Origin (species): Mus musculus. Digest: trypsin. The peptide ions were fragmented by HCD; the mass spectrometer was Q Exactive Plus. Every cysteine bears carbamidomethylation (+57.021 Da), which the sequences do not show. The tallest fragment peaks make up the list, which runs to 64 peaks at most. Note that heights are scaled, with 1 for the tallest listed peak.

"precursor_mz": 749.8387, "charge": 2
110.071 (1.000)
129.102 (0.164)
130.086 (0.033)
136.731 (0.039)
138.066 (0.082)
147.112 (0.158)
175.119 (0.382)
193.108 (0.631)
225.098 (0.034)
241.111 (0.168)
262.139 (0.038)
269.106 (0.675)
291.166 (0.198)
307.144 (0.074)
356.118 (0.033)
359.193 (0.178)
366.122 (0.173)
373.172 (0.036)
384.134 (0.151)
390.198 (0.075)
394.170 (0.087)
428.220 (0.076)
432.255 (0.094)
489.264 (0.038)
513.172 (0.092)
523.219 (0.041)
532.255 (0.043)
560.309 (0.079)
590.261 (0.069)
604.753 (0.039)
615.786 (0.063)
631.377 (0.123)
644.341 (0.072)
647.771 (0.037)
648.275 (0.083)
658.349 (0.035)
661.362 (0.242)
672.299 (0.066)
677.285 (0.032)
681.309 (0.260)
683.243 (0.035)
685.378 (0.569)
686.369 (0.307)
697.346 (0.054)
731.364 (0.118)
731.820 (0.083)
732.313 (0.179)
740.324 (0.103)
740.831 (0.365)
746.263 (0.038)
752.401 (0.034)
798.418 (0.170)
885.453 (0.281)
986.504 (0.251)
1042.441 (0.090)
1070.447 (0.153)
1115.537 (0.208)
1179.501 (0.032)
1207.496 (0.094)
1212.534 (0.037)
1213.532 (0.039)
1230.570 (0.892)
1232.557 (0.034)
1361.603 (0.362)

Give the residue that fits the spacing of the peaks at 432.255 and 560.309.
A residue mass of 128.059, that of glutamine (Q), matches the observed gap of 128.054.

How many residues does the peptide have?
13 residues long.

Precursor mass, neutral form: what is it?
From (m/z − 1.00728) × 2 we get 1497.663 Da.

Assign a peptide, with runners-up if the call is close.
HMN[Deamidated]ETSHTQGSLR
Confidence in the match: 0.99

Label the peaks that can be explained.
110.071 (imm. H), 175.119 (y1), 225.098 (internal-SH), 241.111 (a2), 269.106 (b2), 366.122 (b3-H2O), 384.134 (b3), 432.255 (y4), 513.172 (b4), 560.309 (y5), 615.786 (y11++), 644.341 (y6-NH3), 661.362 (y6), 672.299 (y12-H2O++), 681.309 (y12++), 683.243 (b6-H2O), 740.831 (precursor-H2O++), 798.418 (y7), 885.453 (y8), 986.504 (y9), 1115.537 (y10), 1213.532 (y11-NH3), 1230.570 (y11), 1361.603 (y12)